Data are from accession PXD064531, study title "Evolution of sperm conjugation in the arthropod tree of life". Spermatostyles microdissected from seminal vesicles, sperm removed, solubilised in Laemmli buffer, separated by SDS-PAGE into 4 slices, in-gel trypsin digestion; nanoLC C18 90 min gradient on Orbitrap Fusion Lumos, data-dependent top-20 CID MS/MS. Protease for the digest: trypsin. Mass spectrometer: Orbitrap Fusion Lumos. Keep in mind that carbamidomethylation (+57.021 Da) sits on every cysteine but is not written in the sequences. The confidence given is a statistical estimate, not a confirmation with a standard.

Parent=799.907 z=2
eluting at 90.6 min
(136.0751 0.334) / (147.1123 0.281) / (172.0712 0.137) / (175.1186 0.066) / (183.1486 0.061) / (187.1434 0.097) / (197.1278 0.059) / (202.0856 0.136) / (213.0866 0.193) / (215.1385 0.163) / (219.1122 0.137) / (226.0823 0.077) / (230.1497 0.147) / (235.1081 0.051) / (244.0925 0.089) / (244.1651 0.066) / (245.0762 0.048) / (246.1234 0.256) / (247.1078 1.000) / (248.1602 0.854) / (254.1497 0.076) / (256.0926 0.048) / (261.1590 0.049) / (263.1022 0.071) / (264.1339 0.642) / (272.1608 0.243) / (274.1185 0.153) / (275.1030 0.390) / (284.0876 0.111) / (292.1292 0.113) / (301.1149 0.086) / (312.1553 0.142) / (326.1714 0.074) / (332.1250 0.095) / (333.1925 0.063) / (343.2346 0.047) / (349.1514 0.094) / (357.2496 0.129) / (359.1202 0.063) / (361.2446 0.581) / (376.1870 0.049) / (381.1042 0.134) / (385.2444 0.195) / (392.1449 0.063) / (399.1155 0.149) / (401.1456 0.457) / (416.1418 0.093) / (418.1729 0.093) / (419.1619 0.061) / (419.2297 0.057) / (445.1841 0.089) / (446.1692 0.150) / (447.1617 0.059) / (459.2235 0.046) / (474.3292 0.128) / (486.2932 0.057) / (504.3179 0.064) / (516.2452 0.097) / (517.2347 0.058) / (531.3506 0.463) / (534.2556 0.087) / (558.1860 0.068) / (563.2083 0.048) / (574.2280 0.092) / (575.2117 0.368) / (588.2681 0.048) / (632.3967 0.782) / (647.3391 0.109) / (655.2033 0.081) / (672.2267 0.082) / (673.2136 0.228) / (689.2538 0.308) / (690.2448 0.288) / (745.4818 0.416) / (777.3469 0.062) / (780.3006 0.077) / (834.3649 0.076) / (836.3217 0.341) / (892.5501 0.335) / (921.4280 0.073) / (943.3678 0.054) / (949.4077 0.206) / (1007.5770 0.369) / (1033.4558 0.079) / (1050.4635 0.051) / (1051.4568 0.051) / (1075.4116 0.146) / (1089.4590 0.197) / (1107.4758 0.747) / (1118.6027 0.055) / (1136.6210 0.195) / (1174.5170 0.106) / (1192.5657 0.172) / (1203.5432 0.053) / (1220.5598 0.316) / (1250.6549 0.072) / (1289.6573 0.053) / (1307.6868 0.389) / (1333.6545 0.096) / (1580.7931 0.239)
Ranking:
1. QYGNEDFLTGIITK, probability 0.99
Molecular formula: C72H111N17O24
Calculated monoisotopic mass: 1597.7988 Da
Intensity explained: 64%
Bond coverage: 12 of 13
Measured neutral mass: 1597.799 Da
Annotated peaks:
| m/z | ion |
|---|---|
| 136.08 | imm Y |
| 147.11 | y1 |
| 172.07 | internal GN |
| 187.14 | internal LT-CO |
| 197.13 | internal LT-H2O |
| 215.14 | internal LT |
| 226.08 | internal NE-H2O |
| 230.15 | y2-H2O |
| 235.11 | internal DF-CO |
| 244.09 | internal NE |
| 245.08 | internal ED |
| 248.16 | y2 |
| 254.15 | internal LTG-H2O |
| 261.16 | internal FL |
| 263.10 | internal DF |
| 264.13 | a2 |
| 272.16 | internal LTG |
| 274.12 | b2-H2O |
| 275.10 | b2-NH3 |
| 292.13 | b2 |
| 301.11 | internal GNE |
| 332.13 | b3-NH3 |
| 343.23 | y3-H2O |
| 349.15 | b3 |
| 359.12 | internal NED |
| 361.24 | y3 |
| 376.19 | internal DFL |
| 385.24 | internal LTGI |
| 392.14 | internal EDF |
| 416.14 | internal GNED |
| 419.23 | internal FLTG |
| 445.18 | b4-H2O |
| 446.17 | b4-NH3 |
| 474.33 | y4 |
| 531.35 | y5 |
| 574.23 | b5-H2O |
| 575.21 | b5-NH3 |
| 632.40 | y6 |
| 689.25 | b6-H2O |
| 745.48 | y7 |
| 836.32 | b7-H2O |
| 892.55 | y8 |
| 949.41 | b8-H2O |
| 1007.58 | y9 |
| 1107.48 | b10-H2O |
| 1118.60 | y10-H2O |
| 1136.62 | y10 |
| 1220.56 | b11-H2O |
| 1250.65 | y11 |
| 1307.69 | y12 |